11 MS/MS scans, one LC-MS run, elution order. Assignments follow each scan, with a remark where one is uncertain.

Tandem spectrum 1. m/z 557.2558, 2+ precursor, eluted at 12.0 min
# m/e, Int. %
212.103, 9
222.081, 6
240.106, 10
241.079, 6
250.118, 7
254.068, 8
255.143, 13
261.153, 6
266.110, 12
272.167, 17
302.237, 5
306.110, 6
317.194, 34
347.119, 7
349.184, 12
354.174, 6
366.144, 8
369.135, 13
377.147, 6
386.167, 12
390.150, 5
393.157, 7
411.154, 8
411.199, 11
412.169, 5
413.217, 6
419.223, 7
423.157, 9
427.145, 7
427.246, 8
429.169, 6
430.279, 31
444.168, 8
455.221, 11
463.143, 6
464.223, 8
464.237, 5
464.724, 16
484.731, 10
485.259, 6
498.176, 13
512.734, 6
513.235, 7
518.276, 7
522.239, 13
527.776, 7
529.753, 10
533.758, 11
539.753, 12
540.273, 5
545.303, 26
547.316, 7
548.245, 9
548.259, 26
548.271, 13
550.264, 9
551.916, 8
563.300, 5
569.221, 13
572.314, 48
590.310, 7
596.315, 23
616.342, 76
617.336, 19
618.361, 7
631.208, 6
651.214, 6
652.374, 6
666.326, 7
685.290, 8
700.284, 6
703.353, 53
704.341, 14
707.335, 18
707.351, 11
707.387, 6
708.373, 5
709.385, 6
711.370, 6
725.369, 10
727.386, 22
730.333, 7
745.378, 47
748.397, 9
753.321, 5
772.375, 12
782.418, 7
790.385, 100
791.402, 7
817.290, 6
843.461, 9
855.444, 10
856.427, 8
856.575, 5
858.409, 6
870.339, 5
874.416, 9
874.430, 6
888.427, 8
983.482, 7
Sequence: (pyro)-EQEEADIAAR
Chance of being right: 0.75
Peak annotations: a2 at 212.10, y3 at 317.19, b3 at 369.14, y4 at 430.28, b4 at 498.18, y5 at 545.30, p-H2O++ at 548.26, b5 at 569.22, y6 at 616.34, y7-H2O at 727.39, y7 at 745.38, y8-H2O at 856.43, y8 at 874.43

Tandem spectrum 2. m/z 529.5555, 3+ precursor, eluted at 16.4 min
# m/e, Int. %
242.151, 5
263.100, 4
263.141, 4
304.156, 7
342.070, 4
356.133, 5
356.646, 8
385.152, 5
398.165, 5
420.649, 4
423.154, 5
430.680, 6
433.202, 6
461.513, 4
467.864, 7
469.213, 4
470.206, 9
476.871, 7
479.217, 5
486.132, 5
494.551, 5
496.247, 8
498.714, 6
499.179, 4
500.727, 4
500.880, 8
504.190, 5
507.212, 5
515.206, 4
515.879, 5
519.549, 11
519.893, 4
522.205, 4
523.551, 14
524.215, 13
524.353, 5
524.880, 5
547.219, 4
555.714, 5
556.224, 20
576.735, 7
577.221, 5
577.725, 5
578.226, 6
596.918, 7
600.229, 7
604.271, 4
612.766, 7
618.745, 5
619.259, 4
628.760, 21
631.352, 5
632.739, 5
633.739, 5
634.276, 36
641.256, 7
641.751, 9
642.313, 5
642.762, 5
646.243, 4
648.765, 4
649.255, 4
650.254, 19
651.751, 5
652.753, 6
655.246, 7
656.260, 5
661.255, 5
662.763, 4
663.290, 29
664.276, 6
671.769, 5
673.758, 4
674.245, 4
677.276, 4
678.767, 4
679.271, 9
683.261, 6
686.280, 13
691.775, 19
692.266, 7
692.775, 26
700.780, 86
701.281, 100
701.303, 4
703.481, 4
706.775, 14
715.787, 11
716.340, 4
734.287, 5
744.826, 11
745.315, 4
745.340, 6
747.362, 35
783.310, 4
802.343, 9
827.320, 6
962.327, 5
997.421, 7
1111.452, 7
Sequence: SVTEQGAELSNEER with a calcium ion in place of two protons (+37.947 Da); the site is not settled
Chance of being right: 0.40
Peak annotations: y2 at 304.16, y3 at 433.20, p-H2O+++ at 523.55, y5 at 634.28, y11-H2O++ at 641.26, y11-NH3++ at 641.75, y11++ at 650.25, y12-H2O++ at 691.78, y12-NH3++ at 692.27, y12++ at 700.78, y12++ isotope at 701.28, y6 at 747.36

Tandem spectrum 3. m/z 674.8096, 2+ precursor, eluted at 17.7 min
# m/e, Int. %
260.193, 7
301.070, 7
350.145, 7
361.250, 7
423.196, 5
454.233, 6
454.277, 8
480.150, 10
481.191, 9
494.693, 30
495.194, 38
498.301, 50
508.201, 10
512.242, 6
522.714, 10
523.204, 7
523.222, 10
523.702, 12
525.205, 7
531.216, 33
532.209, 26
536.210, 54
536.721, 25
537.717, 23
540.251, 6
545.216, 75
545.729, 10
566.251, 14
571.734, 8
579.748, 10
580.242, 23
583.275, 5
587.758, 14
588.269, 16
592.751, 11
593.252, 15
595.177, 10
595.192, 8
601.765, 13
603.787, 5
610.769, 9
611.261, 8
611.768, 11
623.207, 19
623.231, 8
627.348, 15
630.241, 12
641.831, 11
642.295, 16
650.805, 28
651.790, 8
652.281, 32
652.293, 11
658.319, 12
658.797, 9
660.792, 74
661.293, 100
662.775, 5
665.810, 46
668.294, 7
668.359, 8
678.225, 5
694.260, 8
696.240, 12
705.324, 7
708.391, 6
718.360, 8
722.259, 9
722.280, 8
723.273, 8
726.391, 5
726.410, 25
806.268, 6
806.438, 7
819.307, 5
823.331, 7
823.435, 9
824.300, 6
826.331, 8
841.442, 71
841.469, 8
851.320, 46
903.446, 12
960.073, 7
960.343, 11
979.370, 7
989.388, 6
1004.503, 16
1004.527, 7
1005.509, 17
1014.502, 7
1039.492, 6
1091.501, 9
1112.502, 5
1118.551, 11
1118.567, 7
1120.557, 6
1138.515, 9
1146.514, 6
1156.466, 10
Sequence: unknown

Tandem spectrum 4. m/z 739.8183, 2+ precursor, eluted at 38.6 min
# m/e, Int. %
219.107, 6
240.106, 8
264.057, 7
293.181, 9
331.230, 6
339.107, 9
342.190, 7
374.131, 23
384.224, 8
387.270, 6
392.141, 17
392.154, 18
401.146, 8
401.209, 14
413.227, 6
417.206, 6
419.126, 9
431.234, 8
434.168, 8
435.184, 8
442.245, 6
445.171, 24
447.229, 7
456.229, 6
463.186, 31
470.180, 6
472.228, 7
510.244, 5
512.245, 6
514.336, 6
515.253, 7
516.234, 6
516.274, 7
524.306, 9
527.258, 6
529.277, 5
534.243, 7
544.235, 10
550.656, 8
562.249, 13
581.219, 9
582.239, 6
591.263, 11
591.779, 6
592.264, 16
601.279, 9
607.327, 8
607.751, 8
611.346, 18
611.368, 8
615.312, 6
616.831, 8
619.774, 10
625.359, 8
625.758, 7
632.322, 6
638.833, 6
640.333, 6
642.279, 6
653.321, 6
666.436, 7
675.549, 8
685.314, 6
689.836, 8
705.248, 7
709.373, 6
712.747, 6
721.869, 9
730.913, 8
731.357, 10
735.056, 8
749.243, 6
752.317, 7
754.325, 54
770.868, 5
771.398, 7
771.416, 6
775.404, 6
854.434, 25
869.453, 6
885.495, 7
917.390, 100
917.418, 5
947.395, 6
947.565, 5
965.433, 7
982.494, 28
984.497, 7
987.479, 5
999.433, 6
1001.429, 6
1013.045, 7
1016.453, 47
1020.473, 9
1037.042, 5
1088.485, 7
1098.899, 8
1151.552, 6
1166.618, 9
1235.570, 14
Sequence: EDFAVYYC(cam)QQR
Chance of being right: 0.99
PTMs: carbamidomethylation on C8
Termini: one end was not made by the enzyme
Peak annotations: b3-H2O at 374.13, b3 at 392.14, y3 at 431.23, a4 at 435.18, b4-H2O at 445.17, b4 at 463.19, b5-H2O at 544.24, b5 at 562.25, y4 at 591.26, y5 at 754.33, y6 at 917.39, y7-NH3 at 999.43, y7 at 1016.45

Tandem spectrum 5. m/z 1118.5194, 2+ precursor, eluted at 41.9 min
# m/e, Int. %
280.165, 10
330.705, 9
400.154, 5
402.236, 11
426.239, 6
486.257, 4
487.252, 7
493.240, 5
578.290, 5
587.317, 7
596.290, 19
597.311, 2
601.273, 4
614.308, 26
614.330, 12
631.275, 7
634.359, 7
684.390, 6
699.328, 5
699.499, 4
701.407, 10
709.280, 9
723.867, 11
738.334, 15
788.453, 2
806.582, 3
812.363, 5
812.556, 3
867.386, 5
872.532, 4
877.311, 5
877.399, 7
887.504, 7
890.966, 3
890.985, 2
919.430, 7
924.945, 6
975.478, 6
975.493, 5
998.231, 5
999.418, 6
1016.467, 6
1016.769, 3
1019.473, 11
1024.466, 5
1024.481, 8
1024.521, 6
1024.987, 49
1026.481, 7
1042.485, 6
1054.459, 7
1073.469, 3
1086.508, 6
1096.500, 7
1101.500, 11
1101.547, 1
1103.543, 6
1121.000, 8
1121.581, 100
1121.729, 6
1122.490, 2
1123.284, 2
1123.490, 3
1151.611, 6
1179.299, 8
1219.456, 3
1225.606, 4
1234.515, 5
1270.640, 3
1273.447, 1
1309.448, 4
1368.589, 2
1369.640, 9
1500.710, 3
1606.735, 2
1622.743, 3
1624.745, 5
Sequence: STPLSQPSAN(deam)GVQTEGLDYDR
Chance of being right: 0.30
Peak annotations: b5 at 486.26, b6 at 614.31, y6 at 738.33, y7 at 867.39, y17++ at 919.43, b11-NH3 at 1024.47, y19++ at 1024.48, y9 at 1096.50, b14 at 1369.64, y15 at 1622.74

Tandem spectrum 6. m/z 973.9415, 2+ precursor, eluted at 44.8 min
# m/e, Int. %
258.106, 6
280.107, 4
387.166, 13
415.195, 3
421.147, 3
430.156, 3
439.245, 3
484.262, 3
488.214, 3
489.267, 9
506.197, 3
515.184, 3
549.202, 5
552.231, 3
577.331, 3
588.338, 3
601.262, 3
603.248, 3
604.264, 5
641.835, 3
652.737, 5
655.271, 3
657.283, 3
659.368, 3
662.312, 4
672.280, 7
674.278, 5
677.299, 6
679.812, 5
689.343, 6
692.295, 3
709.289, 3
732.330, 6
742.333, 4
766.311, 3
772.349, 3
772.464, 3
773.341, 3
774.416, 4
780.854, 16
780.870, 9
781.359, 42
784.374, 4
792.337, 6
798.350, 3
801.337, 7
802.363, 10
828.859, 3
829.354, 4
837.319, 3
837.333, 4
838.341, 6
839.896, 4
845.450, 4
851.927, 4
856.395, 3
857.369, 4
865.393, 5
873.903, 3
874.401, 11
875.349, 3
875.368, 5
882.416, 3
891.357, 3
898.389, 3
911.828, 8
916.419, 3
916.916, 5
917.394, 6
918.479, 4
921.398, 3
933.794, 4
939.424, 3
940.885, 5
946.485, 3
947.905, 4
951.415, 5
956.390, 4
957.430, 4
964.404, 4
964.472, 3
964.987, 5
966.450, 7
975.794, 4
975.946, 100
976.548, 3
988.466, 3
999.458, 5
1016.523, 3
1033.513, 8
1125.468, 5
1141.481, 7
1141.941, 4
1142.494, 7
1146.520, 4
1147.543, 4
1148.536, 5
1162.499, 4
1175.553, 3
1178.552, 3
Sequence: AEWPSETPVLC(cam)QQC(cam)GGK
Chance of being right: 0.40
Peak annotations: b3 at 387.17, y6 at 677.30, y12-H2O++ at 679.81, y13++ at 732.33, y14-NH3++ at 772.35, a7 at 773.34, y14++ at 780.85, b7 at 801.34, y7 at 837.33, y15-NH3++ at 865.39, y15++ at 873.90, b8 at 898.39, y10 at 1146.52

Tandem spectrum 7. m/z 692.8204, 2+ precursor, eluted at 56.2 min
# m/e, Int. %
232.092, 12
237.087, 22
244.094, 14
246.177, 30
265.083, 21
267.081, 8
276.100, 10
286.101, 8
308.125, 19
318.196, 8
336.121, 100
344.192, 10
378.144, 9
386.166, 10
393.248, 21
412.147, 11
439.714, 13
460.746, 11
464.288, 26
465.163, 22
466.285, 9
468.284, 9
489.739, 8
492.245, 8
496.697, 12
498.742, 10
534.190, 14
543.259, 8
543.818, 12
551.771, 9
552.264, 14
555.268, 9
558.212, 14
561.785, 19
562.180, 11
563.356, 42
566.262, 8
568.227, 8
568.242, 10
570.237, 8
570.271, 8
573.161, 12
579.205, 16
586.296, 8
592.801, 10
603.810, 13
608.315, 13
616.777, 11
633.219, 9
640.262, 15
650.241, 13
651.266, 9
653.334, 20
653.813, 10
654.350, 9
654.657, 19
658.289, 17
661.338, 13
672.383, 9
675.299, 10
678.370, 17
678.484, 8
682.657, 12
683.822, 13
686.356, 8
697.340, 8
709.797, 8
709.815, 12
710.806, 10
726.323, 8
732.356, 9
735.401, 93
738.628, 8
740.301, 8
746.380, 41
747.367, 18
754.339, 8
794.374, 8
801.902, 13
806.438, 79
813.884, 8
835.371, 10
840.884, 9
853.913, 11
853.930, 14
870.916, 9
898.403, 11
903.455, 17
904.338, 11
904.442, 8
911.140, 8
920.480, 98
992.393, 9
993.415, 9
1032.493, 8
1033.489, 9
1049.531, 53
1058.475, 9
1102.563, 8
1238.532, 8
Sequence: C(triox)LAENAGDVAFVK
Chance of being right: 0.85
PTMs: trioxidation on C1
Peak annotations: a2 at 237.09, y2 at 246.18, b2 at 265.08, a3 at 308.13, b3 at 336.12, internal AENA at 386.17, y3 at 393.25, y9++ at 460.75, y4 at 464.29, b4 at 465.16, y11-H2O++ at 551.77, y11-NH3++ at 552.26, b5-NH3 at 562.18, y5 at 563.36, b5 at 579.21, y12-H2O++ at 608.32, b6-NH3 at 633.22, b6 at 650.24, y6 at 678.37, p-H2O++ at 683.82, y7 at 735.40, y8 at 806.44, y9-NH3 at 903.46, b9-NH3 at 904.34, y9 at 920.48, b10 at 992.39, y10-NH3 at 1032.49, y10-NH3 isotope at 1033.49, y10 at 1049.53, b12 at 1238.53

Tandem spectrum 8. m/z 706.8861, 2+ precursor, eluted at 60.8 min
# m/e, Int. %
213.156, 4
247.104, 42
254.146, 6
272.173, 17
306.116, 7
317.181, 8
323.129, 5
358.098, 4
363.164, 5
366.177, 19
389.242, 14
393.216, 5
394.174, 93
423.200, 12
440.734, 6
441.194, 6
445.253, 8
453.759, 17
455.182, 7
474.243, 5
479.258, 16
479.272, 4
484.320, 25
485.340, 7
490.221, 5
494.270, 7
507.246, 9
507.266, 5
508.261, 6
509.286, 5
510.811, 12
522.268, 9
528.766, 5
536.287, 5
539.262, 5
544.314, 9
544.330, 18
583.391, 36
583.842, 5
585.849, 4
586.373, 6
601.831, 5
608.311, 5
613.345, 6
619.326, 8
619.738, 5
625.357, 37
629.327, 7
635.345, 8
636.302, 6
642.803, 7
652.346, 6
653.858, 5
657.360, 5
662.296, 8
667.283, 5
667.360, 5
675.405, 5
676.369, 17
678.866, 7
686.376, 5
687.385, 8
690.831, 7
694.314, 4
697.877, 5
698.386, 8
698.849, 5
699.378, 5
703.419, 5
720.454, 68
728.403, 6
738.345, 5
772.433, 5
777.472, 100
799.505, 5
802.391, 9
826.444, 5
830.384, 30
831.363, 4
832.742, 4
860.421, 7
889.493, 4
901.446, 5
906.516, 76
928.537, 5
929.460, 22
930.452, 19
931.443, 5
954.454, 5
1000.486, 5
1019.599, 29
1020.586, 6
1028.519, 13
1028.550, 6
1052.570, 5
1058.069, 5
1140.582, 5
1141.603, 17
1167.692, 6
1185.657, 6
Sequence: (+26)-YGFIEGHVVIPR
Chance of being right: 0.35
Peak annotations: b2 at 247.10, y2 at 272.17, a3 at 366.18, y7++ at 389.24, b3 at 394.17, internal EGHV at 423.20, y8-NH3++ at 445.25, y8++ at 453.76, y4 at 484.32, b4 at 507.27, y5 at 583.39, y10++ at 583.84, a5 at 608.31, b5 at 636.30, p-H2O++ at 697.88, p-NH3++ at 698.39, y6-NH3 at 703.42, y6 at 720.45, y7 at 777.47, a7 at 802.39, b7 at 830.38, y8-NH3 at 889.49, y8 at 906.52, b8 at 929.46, y9 at 1019.60, b9 at 1028.52, b10 at 1141.60

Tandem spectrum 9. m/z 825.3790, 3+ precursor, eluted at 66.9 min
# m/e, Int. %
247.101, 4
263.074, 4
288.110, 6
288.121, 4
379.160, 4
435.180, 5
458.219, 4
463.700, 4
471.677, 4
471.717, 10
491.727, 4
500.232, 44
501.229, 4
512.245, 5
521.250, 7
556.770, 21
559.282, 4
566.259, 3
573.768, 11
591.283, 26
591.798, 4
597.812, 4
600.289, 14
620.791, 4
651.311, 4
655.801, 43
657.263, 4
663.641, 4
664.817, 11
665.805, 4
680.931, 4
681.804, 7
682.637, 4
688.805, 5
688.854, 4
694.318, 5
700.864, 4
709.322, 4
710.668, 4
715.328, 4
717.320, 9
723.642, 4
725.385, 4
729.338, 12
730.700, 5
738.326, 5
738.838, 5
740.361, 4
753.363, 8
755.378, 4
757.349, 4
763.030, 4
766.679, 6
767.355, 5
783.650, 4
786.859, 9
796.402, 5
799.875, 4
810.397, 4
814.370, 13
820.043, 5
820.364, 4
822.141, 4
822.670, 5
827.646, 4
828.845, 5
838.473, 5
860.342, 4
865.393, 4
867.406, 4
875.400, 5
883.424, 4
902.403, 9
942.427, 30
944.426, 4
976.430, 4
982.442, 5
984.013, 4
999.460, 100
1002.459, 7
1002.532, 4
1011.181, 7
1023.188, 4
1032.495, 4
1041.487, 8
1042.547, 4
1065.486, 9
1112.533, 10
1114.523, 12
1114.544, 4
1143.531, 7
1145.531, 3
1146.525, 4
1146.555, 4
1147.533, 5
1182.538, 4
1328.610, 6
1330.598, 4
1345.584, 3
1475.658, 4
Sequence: ETFHDIAQVASEFPGAQHYVGGN
Chance of being right: 0.90
PTMs: none
Termini: one end was not made by the enzyme
Peak annotations: y3 at 247.10, y7-NH3++ at 379.16, b8++ at 471.72, y10-NH3++ at 491.73, y10++ at 500.23, b9-H2O++ at 512.25, b9++ at 521.25, b10++ at 556.77, y11++ at 573.77, b11-H2O++ at 591.28, b11++ at 600.29, b12-H2O++ at 655.80, b12++ at 664.82, y13++ at 681.80, y14++ at 717.32, b13-H2O++ at 729.34, b13++ at 738.33, b14++ at 786.86, b7 at 814.37, y9 at 902.40, b8 at 942.43, y10-NH3 at 982.44, y10 at 999.46, b9 at 1041.49, b10 at 1112.53, b20++ at 1114.52, y11 at 1146.53, y11 isotope at 1147.53, b11-NH3 at 1182.54, b12 at 1328.61, y13-NH3 at 1345.58, b13 at 1475.66

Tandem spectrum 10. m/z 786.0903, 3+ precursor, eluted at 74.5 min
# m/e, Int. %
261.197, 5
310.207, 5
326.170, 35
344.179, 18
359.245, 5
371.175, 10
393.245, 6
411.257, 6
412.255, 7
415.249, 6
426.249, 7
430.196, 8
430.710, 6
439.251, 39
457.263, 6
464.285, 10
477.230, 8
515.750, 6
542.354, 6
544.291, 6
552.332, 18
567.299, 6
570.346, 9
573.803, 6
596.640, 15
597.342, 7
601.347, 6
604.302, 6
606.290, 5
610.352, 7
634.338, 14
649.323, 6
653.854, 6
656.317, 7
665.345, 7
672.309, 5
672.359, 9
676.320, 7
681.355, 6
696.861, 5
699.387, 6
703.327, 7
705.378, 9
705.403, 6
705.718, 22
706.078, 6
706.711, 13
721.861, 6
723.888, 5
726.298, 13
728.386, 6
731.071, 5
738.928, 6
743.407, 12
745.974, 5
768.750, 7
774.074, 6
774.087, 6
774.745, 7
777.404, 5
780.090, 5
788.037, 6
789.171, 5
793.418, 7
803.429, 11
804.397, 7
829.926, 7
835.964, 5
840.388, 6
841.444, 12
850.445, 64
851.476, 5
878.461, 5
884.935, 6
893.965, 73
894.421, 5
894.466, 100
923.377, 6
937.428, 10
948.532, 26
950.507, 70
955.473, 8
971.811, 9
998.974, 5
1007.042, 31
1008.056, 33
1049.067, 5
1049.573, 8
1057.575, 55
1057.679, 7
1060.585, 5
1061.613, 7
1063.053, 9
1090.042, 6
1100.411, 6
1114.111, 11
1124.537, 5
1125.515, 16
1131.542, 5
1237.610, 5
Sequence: EITLLSPC(cam)LHMLPHLHFGLK
Chance of being right: 0.99
PTMs: carbamidomethylation on C8
Termini: one end was not made by the enzyme
Peak annotations: b3-H2O at 326.17, b3 at 344.18, internal PC(cam)L at 371.18, internal LLSP at 411.26, internal TLLS at 415.25, y7++ at 426.25, b4-H2O at 439.25, b4 at 457.26, y4 at 464.29, a5 at 542.35, b5-H2O at 552.33, b5 at 570.35, b10-H2O++ at 573.80, y5 at 601.35, y18+++ at 705.38, p-H2O+++ at 780.09, y13-NH3++ at 793.42, y14++ at 850.45, y7 at 851.48, b15++ at 878.46, y15++ at 893.97, y15++ isotope at 894.47, y8 at 948.53, y16++ at 950.51, y17++ at 1007.04, y18-NH3++ at 1049.07, y18-NH3++ isotope at 1049.57, y18++ at 1057.58, y9 at 1061.61, y19++ at 1114.11

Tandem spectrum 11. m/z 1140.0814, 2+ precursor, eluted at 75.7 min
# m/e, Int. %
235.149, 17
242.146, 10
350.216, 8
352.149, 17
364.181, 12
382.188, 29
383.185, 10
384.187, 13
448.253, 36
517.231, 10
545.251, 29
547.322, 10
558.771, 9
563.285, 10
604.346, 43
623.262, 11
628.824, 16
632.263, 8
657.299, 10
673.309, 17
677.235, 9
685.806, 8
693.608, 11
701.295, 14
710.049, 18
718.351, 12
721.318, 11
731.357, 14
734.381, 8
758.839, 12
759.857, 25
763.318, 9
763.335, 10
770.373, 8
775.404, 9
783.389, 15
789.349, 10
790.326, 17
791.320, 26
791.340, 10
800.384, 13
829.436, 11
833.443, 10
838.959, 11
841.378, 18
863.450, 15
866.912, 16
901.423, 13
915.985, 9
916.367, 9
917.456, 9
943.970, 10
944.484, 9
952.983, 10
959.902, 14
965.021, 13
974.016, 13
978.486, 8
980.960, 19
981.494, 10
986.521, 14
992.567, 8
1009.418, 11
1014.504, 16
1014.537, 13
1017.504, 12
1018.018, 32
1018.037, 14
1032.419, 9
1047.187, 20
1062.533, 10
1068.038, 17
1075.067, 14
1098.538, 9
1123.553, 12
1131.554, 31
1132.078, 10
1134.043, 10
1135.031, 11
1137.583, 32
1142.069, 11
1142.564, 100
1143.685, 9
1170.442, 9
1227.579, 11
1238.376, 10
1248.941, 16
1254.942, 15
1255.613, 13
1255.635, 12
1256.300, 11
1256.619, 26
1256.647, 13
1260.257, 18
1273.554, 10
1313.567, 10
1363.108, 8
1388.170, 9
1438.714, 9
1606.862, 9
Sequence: MLHYQDLLQLQYEGVAVMK
Chance of being right: 0.99
PTMs: none
Termini: one end was not made by the enzyme
Peak annotations: b3-H2O at 364.18, b3 at 382.19, y4 at 448.25, b4 at 545.25, y5 at 547.32, y6 at 604.35, b5 at 673.31, b14++ at 866.91, b7 at 901.42, b8 at 1014.50, y17++ at 1018.02, p-NH3++ at 1131.55, y10 at 1137.58, b9 at 1142.56, b10 at 1255.64, b10 isotope at 1256.65, y14 at 1606.86

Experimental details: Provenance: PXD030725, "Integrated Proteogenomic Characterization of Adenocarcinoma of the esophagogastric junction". This sample is of Homo sapiens origin. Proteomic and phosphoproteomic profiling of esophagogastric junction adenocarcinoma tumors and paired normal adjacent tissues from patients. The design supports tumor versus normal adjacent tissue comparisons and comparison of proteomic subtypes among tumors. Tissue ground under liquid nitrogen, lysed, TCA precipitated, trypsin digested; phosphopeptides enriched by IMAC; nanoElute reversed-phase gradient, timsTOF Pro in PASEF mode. The sample: material: esophagogastric junction tissue. The protease used was trypsin.